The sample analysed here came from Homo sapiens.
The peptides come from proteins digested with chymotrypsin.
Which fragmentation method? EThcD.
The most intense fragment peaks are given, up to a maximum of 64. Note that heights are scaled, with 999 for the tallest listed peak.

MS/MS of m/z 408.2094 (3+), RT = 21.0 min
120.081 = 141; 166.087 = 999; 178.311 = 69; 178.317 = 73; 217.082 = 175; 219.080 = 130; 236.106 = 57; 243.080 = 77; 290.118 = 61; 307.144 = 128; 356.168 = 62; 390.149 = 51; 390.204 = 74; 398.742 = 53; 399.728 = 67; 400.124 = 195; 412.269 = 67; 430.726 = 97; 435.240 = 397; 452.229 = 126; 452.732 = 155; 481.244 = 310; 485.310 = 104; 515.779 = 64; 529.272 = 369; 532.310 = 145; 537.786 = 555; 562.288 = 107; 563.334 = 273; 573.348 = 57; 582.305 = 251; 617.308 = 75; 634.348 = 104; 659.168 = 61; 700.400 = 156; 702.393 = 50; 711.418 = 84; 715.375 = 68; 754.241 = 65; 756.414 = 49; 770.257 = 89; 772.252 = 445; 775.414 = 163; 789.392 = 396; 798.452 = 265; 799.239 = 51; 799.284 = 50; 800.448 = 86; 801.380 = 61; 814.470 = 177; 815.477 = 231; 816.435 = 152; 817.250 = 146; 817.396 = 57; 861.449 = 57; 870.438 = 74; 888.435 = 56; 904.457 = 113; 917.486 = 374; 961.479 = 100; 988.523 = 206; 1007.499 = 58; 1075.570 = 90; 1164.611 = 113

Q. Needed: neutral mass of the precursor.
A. Taking the proton mass 1.00728 off the m/z and then multiplying by 3 gives 1221.606 Da.

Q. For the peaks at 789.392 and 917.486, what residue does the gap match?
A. Taking the difference yields 128.094, in agreement with lysine (K), residue mass 128.095.

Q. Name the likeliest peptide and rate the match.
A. AM[Oxidation]AKKDPEGLF
Reliability: high

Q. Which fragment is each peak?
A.
- 166.09: y1
- 537.79: c10 2+
- 435.24: c4
- 789.39: z7
- 917.49: z8
- 529.27: b10 2+
- 481.24: c9 2+
- 563.33: c5
- 988.52: z9
- 775.41: c7
- 452.73: c8 2+
- 120.08: imm(F)
- 219.08: b2
- 307.14: c3
- 904.46: c8
- 562.29: y5
- 961.48: c9
- 290.12: b3
- 236.11: c2